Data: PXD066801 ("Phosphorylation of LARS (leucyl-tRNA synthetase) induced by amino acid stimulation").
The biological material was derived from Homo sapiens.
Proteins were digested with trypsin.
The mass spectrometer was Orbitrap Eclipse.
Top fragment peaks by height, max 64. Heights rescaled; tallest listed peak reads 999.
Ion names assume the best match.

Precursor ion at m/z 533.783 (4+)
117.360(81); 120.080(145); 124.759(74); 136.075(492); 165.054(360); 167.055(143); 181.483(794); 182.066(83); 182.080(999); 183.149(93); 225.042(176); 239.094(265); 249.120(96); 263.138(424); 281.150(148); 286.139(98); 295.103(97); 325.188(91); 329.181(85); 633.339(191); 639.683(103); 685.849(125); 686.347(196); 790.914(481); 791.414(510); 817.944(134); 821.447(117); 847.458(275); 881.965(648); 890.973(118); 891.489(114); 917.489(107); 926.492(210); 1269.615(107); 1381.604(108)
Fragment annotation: {"136.075": "immonium Y", "182.080": "y1", "263.138": "y2-H2O", "281.150": "y2", "685.849": "b13 2+", "686.347": "b13 2+ isotope", "790.914": "b15 2+", "791.414": "b15 2+ isotope", "847.458": "b16 2+", "881.965": "b17-H2O 2+", "890.973": "b17 2+", "917.489": "b18-H2O 2+", "926.492": "b18 2+"}
Best hit: GADINAPDKHHITPLLSAVY (90%)
PTMs: none; Calculated mass: 2131.1062 Da; Intensity explained: 57%; Backbone bonds with an ion: 6 of 19; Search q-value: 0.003; Protein match: Myotrophin (MTPN, P58546); Location: 58-77; Organism: Homo sapiens; Cleavage: one end was not made by the enzyme; Residues the ladder does not order: G1-T13, P14-L15